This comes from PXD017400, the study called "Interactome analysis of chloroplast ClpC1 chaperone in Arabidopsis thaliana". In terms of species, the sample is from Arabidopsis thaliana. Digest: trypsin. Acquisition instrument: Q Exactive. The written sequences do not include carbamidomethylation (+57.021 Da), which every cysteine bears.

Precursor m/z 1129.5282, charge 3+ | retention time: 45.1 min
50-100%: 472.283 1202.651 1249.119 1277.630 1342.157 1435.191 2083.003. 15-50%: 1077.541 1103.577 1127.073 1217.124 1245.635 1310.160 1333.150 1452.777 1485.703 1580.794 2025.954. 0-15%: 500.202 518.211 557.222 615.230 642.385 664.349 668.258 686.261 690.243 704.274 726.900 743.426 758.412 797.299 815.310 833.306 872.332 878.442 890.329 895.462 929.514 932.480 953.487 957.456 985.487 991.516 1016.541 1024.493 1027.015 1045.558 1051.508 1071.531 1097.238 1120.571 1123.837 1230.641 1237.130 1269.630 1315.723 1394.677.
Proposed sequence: AESETGEEGPM[+15.9949]VTES[+27.9949]DIQHIVSSWTGIPVEK
Estimated confidence: 0.75
Not ruled out: AESETGEEGPM[+15.9949]VT[+27.9949]ESDIQHIVSSWTGIPVEK - 0.10
The doubt is over which residue is modified.
Source protein: Chaperone protein ClpC1, chloroplastic (CLPC1, Q9FI56)
Residues: 560-590
Neutral mass: 3385.563 Da
Ions assigned (first sequence): 472.283 [y4], 642.385 [y6 +GI], 743.426 [y7 +T], 929.514 [y8 +W], 1016.541 [y9 +S], 1103.577 [y10 +S], 1202.651 [y11 +V], 1315.723 [y12 +I], 1452.777 [y13 +H], 726.900 [y13^2], 1027.015 [y18^2], 1077.541 [y19^2 +T], 1127.073 [y20^2 +V], 1249.119 [y22^2 +PM[+15.9949]], 1277.630 [y23^2 +G], 1342.157 [y24^2 +E], 1435.191 [y26^2 +GE], 1485.703 [y27^2 +T], 518.211 [b5], 704.274 [b7 +GE], 833.306 [b8 +E], 890.329 [b9 +G], 953.487 [y17-H2O^2], 1217.124 [y22-CH4SO^2], 1245.635 [y23-CH4SO^2], 1310.160 [y24-CH4SO^2], 1333.150 [y24-H2O^2], 500.202 [b5-H2O], 557.222 [b6-H2O], 686.261 [b7-H2O], 815.310 [b8-H2O], 872.332 [b9-H2O], 1123.837 [precursor-NH3^3]